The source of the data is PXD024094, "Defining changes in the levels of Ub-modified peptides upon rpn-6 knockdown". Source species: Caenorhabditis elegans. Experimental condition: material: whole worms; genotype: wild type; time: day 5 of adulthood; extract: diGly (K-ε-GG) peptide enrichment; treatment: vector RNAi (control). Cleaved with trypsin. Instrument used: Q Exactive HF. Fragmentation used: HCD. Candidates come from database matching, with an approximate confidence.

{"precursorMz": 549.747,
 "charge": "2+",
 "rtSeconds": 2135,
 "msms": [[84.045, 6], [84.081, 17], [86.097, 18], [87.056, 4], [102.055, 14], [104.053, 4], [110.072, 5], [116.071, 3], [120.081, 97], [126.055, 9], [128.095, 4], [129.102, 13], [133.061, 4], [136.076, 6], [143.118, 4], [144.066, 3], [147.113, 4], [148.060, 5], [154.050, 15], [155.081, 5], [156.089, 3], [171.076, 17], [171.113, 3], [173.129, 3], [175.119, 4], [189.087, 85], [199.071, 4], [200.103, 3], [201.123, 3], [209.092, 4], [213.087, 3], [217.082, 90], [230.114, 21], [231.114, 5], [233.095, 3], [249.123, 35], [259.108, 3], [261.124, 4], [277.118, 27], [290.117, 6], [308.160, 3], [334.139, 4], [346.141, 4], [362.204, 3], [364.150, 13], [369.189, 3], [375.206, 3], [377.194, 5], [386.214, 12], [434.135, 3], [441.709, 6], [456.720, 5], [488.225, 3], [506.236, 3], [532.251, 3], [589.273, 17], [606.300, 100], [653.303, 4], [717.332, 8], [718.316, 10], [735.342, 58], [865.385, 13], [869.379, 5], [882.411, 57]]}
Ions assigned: y1 +N (133.061) | y2 +P (230.114) | y3 +R (386.214) | y5 +GY (606.300) | y6 +E (735.342) | y7 +F (882.411) | y7²⁺ (441.709) | b2 +SE (217.082) | b3 +F (364.150) | b7 (869.379) | y2-NH3 (213.087) | y3-NH3 (369.189) | y4-NH3 (532.251) | y5-NH3 (589.273) | y6-H2O (717.332) | y6-NH3 (718.316) | y7-NH3 (865.385) | b2-H2O (199.071) | b3-H2O (346.141) | a2 (189.087) | internal-EF-CO (249.123) | internal-EF-H2O (259.108) | internal-EF (277.118) | internal-FEG (334.139) | internal-GYR (377.194) | internal-EGYR (506.236) | immonium E-H2O (84.045) | immonium N (87.056) | immonium E (102.055) | immonium F (120.081) | immonium Y (136.076)
Proposed peptides: {"SEFEGYRPN": "99%"}
Monoisotopic mass: 1097.4778 Da; Bond coverage: 6 of 8; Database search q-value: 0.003; Source protein: SHSP domain-containing protein (hsp-25, Q17849); Measured neutral mass: 1097.479 Da; Residues whose order the peaks leave open: S1-E2, G5-Y6